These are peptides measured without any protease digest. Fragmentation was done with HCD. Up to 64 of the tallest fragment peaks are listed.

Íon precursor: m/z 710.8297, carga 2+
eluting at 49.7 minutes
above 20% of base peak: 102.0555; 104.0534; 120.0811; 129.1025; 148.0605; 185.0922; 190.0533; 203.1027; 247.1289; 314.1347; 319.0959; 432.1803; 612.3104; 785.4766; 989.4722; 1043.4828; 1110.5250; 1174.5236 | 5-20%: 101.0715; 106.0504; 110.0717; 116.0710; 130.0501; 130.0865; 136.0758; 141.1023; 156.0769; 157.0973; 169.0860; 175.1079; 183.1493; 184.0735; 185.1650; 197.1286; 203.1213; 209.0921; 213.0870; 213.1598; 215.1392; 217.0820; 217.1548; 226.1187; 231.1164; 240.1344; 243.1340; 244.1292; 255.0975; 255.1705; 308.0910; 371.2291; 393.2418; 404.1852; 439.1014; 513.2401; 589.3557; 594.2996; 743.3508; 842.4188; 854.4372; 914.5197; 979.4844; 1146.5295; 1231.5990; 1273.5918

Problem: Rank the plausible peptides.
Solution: (ac)-M(ox)EIPRQTEMVE
Match confidence: firm
Other candidates: none in contention

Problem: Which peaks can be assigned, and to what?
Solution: 101.07 Imm-Q; 102.06 Imm-E; 104.05 Imm-M; 130.05 y1-H2O+; 148.06 y1+; 190.05 b1+; 203.12 int. MV-CO; 215.14 int. EI-CO; 231.12 int. MV; 243.13 int. EI; 247.13 y2+; 255.10 b2-CH4SO+; 319.10 b2+; 404.19 a3+; 432.18 b3+; 513.24 b8-H2O++; 612.31 int. PRQTE; 743.35 int. PRQTEM; 979.48 b8-CH4SO+; 989.47 y8+; 1043.48 b8+; 1110.53 b9-CH4SO+; 1146.53 a9+; 1174.52 b9+; 1231.60 y10+; 1273.59 b10+

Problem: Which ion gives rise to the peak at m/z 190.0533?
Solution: The peak at m/z 190.0533 is assigned to b1+, which represents the first residue (M), charge 1+.

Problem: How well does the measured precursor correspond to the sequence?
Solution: Theoretical m/z 710.8260; mass error +5.2 ppm.